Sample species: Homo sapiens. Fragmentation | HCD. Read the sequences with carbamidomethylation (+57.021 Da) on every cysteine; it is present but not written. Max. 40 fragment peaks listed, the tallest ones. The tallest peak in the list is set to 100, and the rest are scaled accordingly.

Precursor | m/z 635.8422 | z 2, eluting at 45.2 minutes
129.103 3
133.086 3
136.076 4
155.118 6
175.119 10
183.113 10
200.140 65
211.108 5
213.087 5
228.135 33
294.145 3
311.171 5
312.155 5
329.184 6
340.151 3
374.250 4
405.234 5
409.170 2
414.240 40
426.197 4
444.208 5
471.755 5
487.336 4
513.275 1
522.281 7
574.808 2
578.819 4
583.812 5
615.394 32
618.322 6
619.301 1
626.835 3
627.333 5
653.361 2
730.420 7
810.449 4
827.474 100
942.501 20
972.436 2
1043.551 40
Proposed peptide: NLTDPDGALAKR, 0.99
Modified residues: none
Elemental formula: C53H91N17O19
Calculated monoisotopic mass: 1269.6677 Da
Precursor mass error: +1.7 ppm
Intensity explained: 89%
Cleavages seen: 9 of 11
Protein match: Dynactin subunit 2 (DCTN2, Q13561)
Position in protein: 165-176
Organism: Homo sapiens
Precursor neutral mass: 1269.670 Da
Order taken from the database: G7-A8, A10-K11
Marked peaks:
- y1, 175.119
- y3, 374.250
- y4, 487.336
- y6, 615.394
- y7, 730.420
- y8, 827.474
- y8^2+, 414.240
- y9, 942.501
- y9^2+, 471.755
- y10, 1043.551
- y10^2+, 522.281
- y11^2+, 578.819
- b2, 228.135
- b3, 329.184
- b4, 444.208
- y8-NH3, 810.449
- y8-H2O^2+, 405.234
- y10-H2O^2+, 513.275
- b2-NH3, 211.108
- b3-H2O, 311.171
- b3-NH3, 312.155
- b4-H2O, 426.197
- a2, 200.140
- prec-H2O^2+, 626.835
- prec-NH3^2+, 627.333
- DP internal, 213.087